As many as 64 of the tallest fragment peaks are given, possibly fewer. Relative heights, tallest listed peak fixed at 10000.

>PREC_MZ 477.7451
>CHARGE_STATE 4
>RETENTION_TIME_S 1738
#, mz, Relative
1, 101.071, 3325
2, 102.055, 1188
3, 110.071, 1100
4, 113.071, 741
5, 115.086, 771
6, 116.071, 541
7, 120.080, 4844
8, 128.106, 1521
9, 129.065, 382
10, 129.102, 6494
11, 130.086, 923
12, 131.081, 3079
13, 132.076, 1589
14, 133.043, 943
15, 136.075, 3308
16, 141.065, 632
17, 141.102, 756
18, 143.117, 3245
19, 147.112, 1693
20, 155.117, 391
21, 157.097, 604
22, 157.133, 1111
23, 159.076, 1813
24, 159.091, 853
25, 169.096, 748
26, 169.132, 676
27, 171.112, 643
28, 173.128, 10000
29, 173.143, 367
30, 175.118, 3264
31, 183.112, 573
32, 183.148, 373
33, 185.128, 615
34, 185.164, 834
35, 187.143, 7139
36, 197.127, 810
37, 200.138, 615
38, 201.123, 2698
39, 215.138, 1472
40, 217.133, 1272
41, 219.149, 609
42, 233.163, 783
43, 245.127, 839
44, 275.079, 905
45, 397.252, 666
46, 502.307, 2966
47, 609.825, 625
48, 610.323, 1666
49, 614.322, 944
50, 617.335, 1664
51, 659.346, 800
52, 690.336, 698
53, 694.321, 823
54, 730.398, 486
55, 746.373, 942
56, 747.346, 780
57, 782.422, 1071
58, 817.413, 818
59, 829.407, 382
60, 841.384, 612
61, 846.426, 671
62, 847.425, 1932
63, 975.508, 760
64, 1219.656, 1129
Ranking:
* TVTINC(cam)PFKTEN(deam)AQKR, 98%
PTMs: carbamidomethylation on C6 and deamidation on N12; Calculated monoisotopic mass: 1906.9571 Da; Error: -3.0 ppm; Cleavages seen: 9 of 15; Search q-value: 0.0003; From protein: Polymeric immunoglobulin receptor (PIGR, P01833); Position in protein: 147-162; Protein's organism: Homo sapiens; Precursor neutral mass: 1906.951 Da; Stretches of unproven order: T1-V2, T3-N5, P7-F8, A13-K15
Assignments:
101.071 Q immonium
102.055 E immonium
120.080 F immonium
133.043 C(cam) immonium
173.128 a2
175.118 y1
183.112 b2-H2O
201.123 b2
502.307 y4
610.323 y10 2+
617.335 y5
690.336 y11 2+
746.373 y6
829.407 y7-H2O
847.425 y7
975.508 y8

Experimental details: Species listed for the study: Mycobacterium tuberculosis and Homo sapiens. Digestion was done with trypsin. Spectra were acquired by HCD fragmentation; the instrument was Q Exactive.